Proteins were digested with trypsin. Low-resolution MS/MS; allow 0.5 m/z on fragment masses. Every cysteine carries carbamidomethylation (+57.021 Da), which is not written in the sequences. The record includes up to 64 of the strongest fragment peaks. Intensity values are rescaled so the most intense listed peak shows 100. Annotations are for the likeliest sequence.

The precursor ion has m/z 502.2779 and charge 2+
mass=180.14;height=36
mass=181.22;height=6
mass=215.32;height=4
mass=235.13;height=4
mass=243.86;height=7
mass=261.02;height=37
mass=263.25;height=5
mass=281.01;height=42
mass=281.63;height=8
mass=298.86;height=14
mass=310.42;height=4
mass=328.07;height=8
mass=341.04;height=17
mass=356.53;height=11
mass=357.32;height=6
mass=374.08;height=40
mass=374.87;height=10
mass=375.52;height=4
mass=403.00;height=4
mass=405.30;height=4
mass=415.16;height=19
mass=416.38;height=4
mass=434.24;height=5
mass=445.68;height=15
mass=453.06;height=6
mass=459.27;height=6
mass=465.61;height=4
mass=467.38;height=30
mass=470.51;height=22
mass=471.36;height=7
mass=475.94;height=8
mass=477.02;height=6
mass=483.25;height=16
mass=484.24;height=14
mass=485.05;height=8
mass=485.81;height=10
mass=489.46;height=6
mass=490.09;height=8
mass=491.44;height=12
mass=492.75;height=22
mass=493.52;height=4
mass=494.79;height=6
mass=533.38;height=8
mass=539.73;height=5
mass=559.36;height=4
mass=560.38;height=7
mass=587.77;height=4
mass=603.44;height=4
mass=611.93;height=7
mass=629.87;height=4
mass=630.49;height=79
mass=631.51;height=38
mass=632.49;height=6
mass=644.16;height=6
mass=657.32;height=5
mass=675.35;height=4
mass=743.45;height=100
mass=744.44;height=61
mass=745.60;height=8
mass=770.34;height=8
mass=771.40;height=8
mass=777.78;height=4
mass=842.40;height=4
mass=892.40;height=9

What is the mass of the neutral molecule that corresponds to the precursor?
Neutral mass: 1002.541 Da; formula: (m/z − 1.00728) × 2.

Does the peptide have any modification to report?
Yes. Modification(s): oxidation on M2.

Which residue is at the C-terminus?
Lysine, symbol K.

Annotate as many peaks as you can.
261.02  b2
374.08  b3
445.68  y8^2+
459.27  y4-17
533.38  y5
630.49  y6
631.51  y6 isotope
657.32  b6
743.45  y7
744.44  y7 isotope
770.34  b7

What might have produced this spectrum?
LM[Oxidation]LPGELSK
Posterior probability: 99%

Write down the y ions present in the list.
y5, y6, y7 and y8.

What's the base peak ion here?
The peak at m/z 743.45 is assigned to y7, which represents the last 7 residues (LPGELSK), charge 1+.

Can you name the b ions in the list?
b2, b3, b6 and b7.

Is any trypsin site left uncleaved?
None present.